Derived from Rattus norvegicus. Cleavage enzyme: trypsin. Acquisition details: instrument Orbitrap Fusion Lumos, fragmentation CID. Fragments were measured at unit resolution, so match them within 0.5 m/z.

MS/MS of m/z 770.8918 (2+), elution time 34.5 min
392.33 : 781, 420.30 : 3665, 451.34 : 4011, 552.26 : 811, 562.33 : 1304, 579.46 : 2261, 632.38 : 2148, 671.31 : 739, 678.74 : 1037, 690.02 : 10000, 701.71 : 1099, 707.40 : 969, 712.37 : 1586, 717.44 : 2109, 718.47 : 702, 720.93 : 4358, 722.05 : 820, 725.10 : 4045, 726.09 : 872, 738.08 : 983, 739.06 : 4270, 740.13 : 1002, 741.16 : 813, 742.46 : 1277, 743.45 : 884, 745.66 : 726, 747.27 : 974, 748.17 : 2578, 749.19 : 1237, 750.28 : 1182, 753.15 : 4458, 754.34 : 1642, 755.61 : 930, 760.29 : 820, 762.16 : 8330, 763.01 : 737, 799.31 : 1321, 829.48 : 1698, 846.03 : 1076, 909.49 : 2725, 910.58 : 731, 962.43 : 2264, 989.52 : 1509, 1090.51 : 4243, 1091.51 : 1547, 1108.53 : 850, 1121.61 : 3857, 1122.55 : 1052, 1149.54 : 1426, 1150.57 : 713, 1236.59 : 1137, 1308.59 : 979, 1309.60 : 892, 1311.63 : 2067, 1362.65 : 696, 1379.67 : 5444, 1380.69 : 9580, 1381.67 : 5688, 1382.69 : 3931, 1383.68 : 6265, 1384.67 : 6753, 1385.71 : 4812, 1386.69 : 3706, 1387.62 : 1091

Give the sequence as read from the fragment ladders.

The uncharged mass of the precursor at m/z 770.8918 (2+) is 1539.769 Da.

y ladder, starting at 19.018 for water plus a proton, read from the C-terminus:
y1 451.34: +432.32 = K(+304.21)
y2 579.46: +128.12 = Q
y3 742.46: +163.00 = Y
y4 829.48: +87.02 = S
y5 989.52: +160.04 = C(+57.02)
y6 1149.54: +160.02 = C(+57.02)
From the final y ion to the full peptide (MH+): 391.24 = S with the terminal +304.21

With a proton (1.007) as the starting point, the b ladder from the N-terminus reads:
b1 392.33: +391.32 = S with the terminal +304.21
b2 552.26: +159.93 = C(+57.02)
b3 712.37: +160.11 = C(+57.02)
b4 799.31: +86.94 = S
b5 962.43: +163.12 = Y
b6 1090.51: +128.08 = Q
From the final b ion to the whole peptide (MH+ minus water): 432.26 = K(+304.21)

With a calculated mass of 1539.767 Da, [TMTpro]-SC[Carbamidomethyl]C[Carbamidomethyl]SYQK[TMTpro] is the matched peptide.

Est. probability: 99%
Annotation: 392.33 is b1; 451.34 is y1; 552.26 is b2; 562.33 is y2-NH3; 579.46 is y2; 712.37 is b3; 742.46 is y3; 762.16 is prec-H2O++; 799.31 is b4; 829.48 is y4; 962.43 is b5; 989.52 is y5; 1090.51 is b6; 1091.51 is b6 isotope; 1149.54 is y6; 1150.57 is y6 isotope